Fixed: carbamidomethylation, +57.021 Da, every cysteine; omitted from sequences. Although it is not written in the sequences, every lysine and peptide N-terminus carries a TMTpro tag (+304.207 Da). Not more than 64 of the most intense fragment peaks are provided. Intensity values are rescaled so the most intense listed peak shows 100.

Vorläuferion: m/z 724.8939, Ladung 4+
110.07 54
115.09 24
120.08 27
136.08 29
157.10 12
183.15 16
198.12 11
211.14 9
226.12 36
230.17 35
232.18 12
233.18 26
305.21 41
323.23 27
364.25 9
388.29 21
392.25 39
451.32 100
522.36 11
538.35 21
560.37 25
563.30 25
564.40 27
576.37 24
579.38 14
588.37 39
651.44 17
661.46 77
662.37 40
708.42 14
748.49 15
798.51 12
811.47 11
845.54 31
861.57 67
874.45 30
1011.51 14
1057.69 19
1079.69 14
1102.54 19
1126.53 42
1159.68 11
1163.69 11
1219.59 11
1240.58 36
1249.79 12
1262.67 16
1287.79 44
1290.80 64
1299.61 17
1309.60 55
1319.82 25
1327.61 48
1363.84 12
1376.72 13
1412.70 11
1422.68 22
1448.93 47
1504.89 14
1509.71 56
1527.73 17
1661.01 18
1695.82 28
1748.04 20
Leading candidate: EEVPDHDNSLSVSIPQPSPLK
ID confidence: 99%
Modified residues: only the fixed ones
Formula: C115[13C]14H208N28[15N]4O42
Monoisotopic mass: 2895.5475 Da
Error: -0.3 ppm
Explained intensity: 49%
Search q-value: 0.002
Order not fixed by the main ion series: E1-E2, P4-D5, L10-S11, V12-Q16
Annotated peaks: y1 at 451.32; y3 at 661.46; b11-H2O at 1509.71; b9-H2O at 1309.60; immonium H at 110.07; b9 at 1327.61; b7 at 1126.53; intact tag at 305.21; b3 at 662.37; b8 at 1240.58; internal PQ at 226.12; y5 at 845.54; b5 at 874.45; b13-H2O at 1695.82; y2 at 564.40; b2 at 563.30; b10-H2O at 1422.68; b11 at 1527.73; a9 at 1299.61; internal IP-CO at 183.15; y4 at 748.49; b6 at 1011.51; internal PQ-CO at 198.12; internal IP at 211.14

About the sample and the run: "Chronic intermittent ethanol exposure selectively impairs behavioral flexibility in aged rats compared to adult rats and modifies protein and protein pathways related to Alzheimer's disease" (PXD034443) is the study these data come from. Species of origin: Rattus norvegicus. Recorded for this sample: material: hippocampus; time: aged (70 weeks old at start); tmt mix: ethanol gavage and water gavage rats; fraction: 19. Digest: trypsin. Recorded on Q Exactive HF.